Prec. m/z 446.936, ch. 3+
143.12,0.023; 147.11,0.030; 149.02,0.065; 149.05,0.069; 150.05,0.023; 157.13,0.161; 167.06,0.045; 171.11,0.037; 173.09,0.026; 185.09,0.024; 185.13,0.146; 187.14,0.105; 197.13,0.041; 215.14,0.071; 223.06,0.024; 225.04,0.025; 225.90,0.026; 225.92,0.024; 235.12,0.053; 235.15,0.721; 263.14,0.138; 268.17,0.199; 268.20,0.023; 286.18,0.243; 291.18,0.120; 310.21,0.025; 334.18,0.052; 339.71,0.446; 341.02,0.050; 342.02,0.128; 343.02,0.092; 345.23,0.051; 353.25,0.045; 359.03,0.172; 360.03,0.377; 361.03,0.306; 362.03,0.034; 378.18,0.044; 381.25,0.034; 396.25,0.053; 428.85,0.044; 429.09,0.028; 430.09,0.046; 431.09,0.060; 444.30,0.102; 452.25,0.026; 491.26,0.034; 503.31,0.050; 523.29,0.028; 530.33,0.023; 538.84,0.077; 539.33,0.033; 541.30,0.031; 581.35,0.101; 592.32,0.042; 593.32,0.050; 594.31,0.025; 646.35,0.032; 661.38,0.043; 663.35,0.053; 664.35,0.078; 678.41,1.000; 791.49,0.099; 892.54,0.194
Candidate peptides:
- YVALTLPHVLGR	99%
Share of listed intensity explained: 65%
Cleavages seen: 8 of 11
Neutral mass: 1337.786 Da
Ions assigned: 143.12 is int(VA-CO) | 157.13 is int(AL-CO) | 171.11 is int(VA) | 185.13 is int(AL) | 187.14 is int(LT-CO) | 197.13 is int(LT-H2O) | 215.14 is int(LT) | 235.12 is int(PH) | 235.15 is a2 | 263.14 is b2 | 268.17 is int(ALT-H2O) | 286.18 is int(ALT) | 291.18 is y5++ | 334.18 is b3 | 339.71 is y6++ | 345.23 is y3 | 396.25 is y7++ | 444.30 is y4 | 503.31 is y9++ | 530.33 is y10-NH3++ | 538.84 is y10++ | 581.35 is y5 | 678.41 is y6 | 791.49 is y7 | 892.54 is y8
Another precursor seems to contribute: TTLTAAIATIC[Carbamidomethyl]AK (3+), giving 147.11 is y1 | 378.18 is y3 | 491.26 is y4 | 592.32 is y5 | 663.35 is y6

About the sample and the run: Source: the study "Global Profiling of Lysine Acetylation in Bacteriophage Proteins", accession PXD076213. The digestion used trypsin. Note that the data were acquired on Q Exactive HF with HCD fragmentation.